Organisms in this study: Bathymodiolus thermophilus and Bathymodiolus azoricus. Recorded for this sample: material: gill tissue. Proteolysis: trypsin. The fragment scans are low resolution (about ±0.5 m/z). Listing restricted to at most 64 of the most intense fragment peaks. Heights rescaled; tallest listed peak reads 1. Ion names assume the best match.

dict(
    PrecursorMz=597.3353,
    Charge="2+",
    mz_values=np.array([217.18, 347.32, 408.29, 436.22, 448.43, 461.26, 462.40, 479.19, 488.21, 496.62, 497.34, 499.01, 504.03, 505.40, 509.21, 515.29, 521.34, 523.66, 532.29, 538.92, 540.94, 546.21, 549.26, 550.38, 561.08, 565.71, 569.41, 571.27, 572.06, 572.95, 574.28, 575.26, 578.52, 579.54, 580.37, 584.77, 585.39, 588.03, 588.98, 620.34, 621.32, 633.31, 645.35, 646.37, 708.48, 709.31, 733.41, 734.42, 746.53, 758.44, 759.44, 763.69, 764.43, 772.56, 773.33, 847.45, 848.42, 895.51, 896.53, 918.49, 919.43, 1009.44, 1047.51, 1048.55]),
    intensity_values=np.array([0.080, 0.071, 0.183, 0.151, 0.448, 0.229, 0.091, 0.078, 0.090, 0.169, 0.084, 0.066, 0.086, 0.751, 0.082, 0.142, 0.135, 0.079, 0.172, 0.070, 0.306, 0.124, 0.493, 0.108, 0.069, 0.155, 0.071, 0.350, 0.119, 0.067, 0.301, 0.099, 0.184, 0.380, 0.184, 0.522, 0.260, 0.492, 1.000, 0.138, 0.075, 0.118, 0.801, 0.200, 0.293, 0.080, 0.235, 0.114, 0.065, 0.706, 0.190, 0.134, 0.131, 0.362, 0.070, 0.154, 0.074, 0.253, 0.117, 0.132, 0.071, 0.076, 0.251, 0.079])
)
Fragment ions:
- y3 +AEK, 347.32
- y4 +N, 461.26
- y5 +I, 574.28
- y6 +A, 645.35
- y7 +L, 758.44
- y8 +H, 895.51
- y8^2, 448.43
- y9 +N, 1009.44
- y9^2, 505.40
- y10^2 +A, 540.94
- b4, 436.22
- b5 +L, 549.26
- b6 +A, 620.34
- b7 +I, 733.41
- b8 +N, 847.45
- b9 +A, 918.49
- b10 +E, 1047.51
- b5-NH3, 532.29
- a4, 408.29
- a5, 521.34
- precursor-H2O^2, 588.03
- y4 M+1, 462.40
- b5 M+1, 550.38
- y5 M+1, 575.26
- y6 M+1, 646.37
- b7 M+1, 734.42
- y7 M+1, 759.44
- b8 M+1, 848.42
- y8 M+1, 896.53
- b9 M+1, 919.43
- b10 M+1, 1048.55
Candidates:
1. LANHLAINAEK [almost certain]
Chemical formula: C52H88N16O16; Calculated mass: 1192.6564 Da; Cleavages seen: 10 of 10; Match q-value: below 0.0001; Precursor neutral mass: 1192.656 Da; Order not fixed by the main ion series: none